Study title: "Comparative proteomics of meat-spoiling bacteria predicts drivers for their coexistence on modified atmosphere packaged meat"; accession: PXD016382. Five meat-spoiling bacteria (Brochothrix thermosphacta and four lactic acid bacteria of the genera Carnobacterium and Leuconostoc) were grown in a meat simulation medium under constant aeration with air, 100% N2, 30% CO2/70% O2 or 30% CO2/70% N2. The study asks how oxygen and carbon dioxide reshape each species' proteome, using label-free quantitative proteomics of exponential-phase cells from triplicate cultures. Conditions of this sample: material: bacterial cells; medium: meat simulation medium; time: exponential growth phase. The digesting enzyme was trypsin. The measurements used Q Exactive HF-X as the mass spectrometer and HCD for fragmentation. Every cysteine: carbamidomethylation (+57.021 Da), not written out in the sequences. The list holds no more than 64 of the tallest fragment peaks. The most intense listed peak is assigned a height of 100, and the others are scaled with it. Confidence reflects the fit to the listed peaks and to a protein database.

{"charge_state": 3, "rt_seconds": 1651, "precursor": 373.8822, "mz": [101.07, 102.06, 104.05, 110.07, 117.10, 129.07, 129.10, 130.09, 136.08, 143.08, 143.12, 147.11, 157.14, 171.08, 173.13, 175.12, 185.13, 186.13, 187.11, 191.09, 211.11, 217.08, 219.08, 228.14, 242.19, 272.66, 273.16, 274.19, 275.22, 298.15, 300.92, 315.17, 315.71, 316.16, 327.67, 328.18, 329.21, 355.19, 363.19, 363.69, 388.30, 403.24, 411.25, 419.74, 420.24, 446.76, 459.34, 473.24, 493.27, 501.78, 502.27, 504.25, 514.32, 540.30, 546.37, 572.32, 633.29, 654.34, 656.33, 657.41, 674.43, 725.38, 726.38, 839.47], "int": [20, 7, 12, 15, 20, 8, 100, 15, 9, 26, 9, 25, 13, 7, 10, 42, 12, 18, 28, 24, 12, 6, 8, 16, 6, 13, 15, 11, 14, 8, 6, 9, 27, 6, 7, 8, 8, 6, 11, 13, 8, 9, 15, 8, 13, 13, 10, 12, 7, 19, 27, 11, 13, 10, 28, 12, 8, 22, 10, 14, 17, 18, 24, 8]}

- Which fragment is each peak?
  - 147.11: y1
- 388.30: y3
- 459.34: y4
- 546.37: y5
- 674.43: y6
- 403.24: y7++
- 446.76: y8++
- 228.14: b2
- 315.17: b3
- 129.10: y1-H2O
- 130.09: y1-NH3
- 657.41: y6-NH3
- 329.21: y6-NH3++
- 501.78: y9-H2O++
- 502.27: y9-NH3++
- 211.11: b2-NH3
- 298.15: b3-NH3
- 101.07: immonium Q
- 104.05: immonium M

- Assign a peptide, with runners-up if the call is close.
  {"VQSMQSALKK": "99%"}

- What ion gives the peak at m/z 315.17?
  Assignment for m/z 315.17: b3, i.e. the first 3 residues (VQS), charge 1+.